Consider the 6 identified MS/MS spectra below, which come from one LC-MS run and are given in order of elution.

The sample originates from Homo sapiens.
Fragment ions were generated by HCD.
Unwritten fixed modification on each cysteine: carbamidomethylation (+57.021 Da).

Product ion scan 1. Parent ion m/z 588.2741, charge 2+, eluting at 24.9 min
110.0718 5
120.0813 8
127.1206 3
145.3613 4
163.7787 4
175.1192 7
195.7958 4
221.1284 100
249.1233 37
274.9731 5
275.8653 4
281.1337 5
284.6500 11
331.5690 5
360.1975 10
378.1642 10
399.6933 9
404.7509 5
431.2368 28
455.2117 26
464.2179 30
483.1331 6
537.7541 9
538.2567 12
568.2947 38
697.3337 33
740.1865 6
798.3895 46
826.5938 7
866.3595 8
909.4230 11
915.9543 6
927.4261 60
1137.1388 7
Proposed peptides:
1) TFETEHAGQR | 99%
Labelled peaks:
| m/z | ion |
|---|---|
| 175.1192 | y1 |
| 360.1975 | y3 |
| 431.2368 | y4 |
| 568.2947 | y5 |
| 284.6500 | y5 2+ |
| 697.3337 | y6 |
| 798.3895 | y7 |
| 399.6933 | y7 2+ |
| 927.4261 | y8 |
| 464.2179 | y8 2+ |
| 537.7541 | y9 2+ |
| 249.1233 | b2 |
| 378.1642 | b3 |
| 909.4230 | y8-H2O |
| 455.2117 | y8-H2O 2+ |
| 221.1284 | a2 |
| 110.0718 | Imm-H |
| 120.0813 | Imm-F |

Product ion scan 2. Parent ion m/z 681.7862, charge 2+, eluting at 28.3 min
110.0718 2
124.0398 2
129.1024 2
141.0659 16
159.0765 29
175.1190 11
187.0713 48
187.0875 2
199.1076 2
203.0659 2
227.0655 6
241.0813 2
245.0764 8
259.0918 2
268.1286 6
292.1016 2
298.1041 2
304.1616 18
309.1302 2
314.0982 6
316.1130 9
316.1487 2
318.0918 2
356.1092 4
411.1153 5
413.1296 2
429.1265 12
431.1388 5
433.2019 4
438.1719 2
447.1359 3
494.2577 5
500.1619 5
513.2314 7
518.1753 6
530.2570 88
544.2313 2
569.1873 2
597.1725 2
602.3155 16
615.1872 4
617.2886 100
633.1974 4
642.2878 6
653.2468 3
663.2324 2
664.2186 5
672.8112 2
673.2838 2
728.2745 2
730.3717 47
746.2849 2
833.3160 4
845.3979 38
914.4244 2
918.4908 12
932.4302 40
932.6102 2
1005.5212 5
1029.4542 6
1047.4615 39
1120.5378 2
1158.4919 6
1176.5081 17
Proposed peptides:
1) GEEDSDLSPEER | 99%
Labelled peaks:
| m/z | ion |
|---|---|
| 175.1190 | y1 |
| 304.1616 | y2 |
| 433.2019 | y3 |
| 530.2570 | y4 |
| 617.2886 | y5 |
| 730.3717 | y6 |
| 845.3979 | y7 |
| 932.4302 | y8 |
| 1047.4615 | y9 |
| 1176.5081 | y10 |
| 187.0713 | b2 |
| 316.1130 | b3 |
| 431.1388 | b4 |
| 518.1753 | b5 |
| 633.1974 | b6 |
| 746.2849 | b7 |
| 833.3160 | b8 |
| 513.2314 | y4-NH3 |
| 914.4244 | y8-H2O |
| 1029.4542 | y9-H2O |
| 1158.4919 | y10-H2O |
| 298.1041 | b3-H2O |
| 413.1296 | b4-H2O |
| 500.1619 | b5-H2O |
| 615.1872 | b6-H2O |
| 728.2745 | b7-H2O |
| 159.0765 | a2 |
| 203.0659 | int. DS |
| 227.0655 | int. ED-H2O |
| 241.0813 | int. EE-H2O |
| 245.0764 | int. ED |
| 259.0918 | int. EE |
| 316.1487 | int. SDL |
| 318.0918 | int. DSD |
| 447.1359 | int. EDSD |

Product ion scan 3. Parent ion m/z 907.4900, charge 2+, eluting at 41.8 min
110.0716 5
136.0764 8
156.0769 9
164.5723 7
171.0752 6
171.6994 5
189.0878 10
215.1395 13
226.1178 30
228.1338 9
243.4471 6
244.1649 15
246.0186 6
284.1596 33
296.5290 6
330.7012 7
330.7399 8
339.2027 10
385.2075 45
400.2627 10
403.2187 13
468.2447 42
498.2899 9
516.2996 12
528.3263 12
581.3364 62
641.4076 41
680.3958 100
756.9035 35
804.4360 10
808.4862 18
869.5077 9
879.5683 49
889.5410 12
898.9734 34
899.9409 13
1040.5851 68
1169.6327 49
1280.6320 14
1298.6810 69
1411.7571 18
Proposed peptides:
1) STLTIEEGNLDIQRPK | 99%
Labelled peaks:
| m/z | ion |
|---|---|
| 244.1649 | y2 |
| 400.2627 | y3 |
| 528.3263 | y4 |
| 641.4076 | y5 |
| 869.5077 | y7 |
| 1040.5851 | y9 |
| 1169.6327 | y10 |
| 1298.6810 | y11 |
| 1411.7571 | y12 |
| 756.9035 | y13 2+ |
| 189.0878 | b2 |
| 403.2187 | b4 |
| 516.2996 | b5 |
| 804.4360 | y14-H2O 2+ |
| 171.0752 | b2-H2O |
| 284.1596 | b3-H2O |
| 385.2075 | b4-H2O |
| 498.2899 | b5-H2O |
| 898.9734 | precursor-NH3 2+ |
| 215.1395 | int. TL |
| 228.1338 | int. NL |

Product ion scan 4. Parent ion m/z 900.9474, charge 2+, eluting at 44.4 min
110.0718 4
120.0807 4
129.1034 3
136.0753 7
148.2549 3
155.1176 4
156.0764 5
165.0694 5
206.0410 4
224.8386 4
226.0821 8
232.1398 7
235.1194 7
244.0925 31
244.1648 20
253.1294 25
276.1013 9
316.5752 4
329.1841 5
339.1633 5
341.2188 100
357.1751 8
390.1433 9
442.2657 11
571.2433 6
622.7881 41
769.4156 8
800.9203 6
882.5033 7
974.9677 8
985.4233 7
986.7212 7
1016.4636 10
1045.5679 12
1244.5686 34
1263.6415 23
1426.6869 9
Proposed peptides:
1) SSSIYSMYLQQATPPK | 99%
Labelled peaks:
| m/z | ion |
|---|---|
| 244.1648 | y2 |
| 341.2188 | y3 |
| 442.2657 | y4 |
| 769.4156 | y7 |
| 882.5033 | y8 |
| 1045.5679 | y9 |
| 1263.6415 | y11 |
| 1426.6869 | y12 |
| 129.1034 | y1-H2O |
| 244.0925 | b3-H2O |
| 357.1751 | b4-H2O |
| 136.0753 | Imm-Y |

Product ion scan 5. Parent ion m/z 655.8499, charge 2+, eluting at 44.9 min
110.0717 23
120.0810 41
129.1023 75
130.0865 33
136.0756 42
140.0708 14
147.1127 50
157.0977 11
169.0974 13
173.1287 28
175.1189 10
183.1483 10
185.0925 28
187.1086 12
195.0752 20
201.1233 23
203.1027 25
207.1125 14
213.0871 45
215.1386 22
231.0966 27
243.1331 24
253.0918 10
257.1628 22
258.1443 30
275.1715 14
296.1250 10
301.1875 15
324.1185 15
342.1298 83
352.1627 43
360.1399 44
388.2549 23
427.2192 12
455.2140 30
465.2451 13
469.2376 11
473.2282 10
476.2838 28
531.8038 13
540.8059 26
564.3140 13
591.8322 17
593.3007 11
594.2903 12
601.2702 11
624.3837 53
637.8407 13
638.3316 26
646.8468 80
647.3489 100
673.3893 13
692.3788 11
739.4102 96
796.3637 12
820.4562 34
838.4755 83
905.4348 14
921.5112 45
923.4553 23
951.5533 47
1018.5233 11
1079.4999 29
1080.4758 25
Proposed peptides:
1) ETELVDHVLQK | 99%
Labelled peaks:
| m/z | ion |
|---|---|
| 147.1127 | y1 |
| 275.1715 | y2 |
| 388.2549 | y3 |
| 624.3837 | y5 |
| 739.4102 | y6 |
| 838.4755 | y7 |
| 951.5533 | y8 |
| 476.2838 | y8 2+ |
| 540.8059 | y9 2+ |
| 231.0966 | b2 |
| 360.1399 | b3 |
| 473.2282 | b4 |
| 129.1023 | y1-H2O |
| 130.0865 | y1-NH3 |
| 257.1628 | y2-H2O |
| 258.1443 | y2-NH3 |
| 531.8038 | y9-H2O 2+ |
| 213.0871 | b2-H2O |
| 342.1298 | b3-H2O |
| 455.2140 | b4-H2O |
| 905.4348 | b8-H2O |
| 1018.5233 | b9-H2O |
| 203.1027 | a2 |
| 646.8468 | precursor-H2O 2+ |
| 215.1386 | int. EL-CO |
| 243.1331 | int. EL |
| 253.0918 | int. DH |
| 352.1627 | int. VDH |
| 465.2451 | int. LVDH |
| 110.0717 | Imm-H |
| 647.3489 | precursor-H2O 2+ M+1 |

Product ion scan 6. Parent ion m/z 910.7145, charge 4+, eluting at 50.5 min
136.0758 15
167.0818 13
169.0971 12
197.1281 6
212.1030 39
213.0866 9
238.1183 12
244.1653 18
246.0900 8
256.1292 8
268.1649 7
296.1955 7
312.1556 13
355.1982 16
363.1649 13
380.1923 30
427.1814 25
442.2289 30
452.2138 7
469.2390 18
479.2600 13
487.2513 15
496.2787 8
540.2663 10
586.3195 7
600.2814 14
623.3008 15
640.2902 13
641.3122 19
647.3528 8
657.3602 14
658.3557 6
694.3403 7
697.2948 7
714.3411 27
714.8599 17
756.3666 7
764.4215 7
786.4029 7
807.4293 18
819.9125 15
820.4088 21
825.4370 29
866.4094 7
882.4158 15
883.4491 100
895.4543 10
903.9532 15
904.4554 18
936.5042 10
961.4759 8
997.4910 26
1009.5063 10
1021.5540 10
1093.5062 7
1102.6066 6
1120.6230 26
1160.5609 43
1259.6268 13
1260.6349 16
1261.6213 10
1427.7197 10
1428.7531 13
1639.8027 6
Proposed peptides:
1) LAPDVDLTPVVPSAVNMNPAPNPAVYNPEAVNEPK | 90%
Labelled peaks:
| m/z | ion |
|---|---|
| 244.1653 | y2 |
| 487.2513 | y4 |
| 586.3195 | y5 |
| 657.3602 | y6 |
| 786.4029 | y7 |
| 883.4491 | y8 |
| 442.2289 | y8 2+ |
| 997.4910 | y9 |
| 1160.5609 | y10 |
| 1259.6268 | y11 |
| 1427.7197 | y13 |
| 819.9125 | y15 2+ |
| 903.9532 | y17 2+ |
| 496.2787 | b5 |
| 825.4370 | b8 |
| 1021.5540 | b10 |
| 1120.6230 | b11 |
| 355.1982 | y3-H2O |
| 469.2390 | y4-H2O |
| 807.4293 | b8-H2O |
| 1102.6066 | b11-H2O |
| 169.0971 | int. AP |
| 197.1281 | int. PV |
| 212.1030 | int. NP |
| 213.0866 | int. PD |
| 238.1183 | int. PSA-H2O |
| 246.0900 | int. NM |
| 256.1292 | int. PSA |
| 268.1649 | int. PAV |
| 296.1955 | int. PVV |
| 312.1556 | int. PDV |
| 380.1923 | int. NPAP |
| 427.1814 | int. PDVD |
| 479.2600 | int. PNPAV |
| 540.2663 | int. PDVDL |
| 600.2814 | int. PSAVNM |
| 640.2902 | int. PEAVNE |
| 641.3122 | int. PDVDLT |
| 136.0758 | Imm-Y |
| 820.4088 | y15 2+ M+1 |
| 904.4554 | y17 2+ M+1 |
| 1260.6349 | y11 M+1 |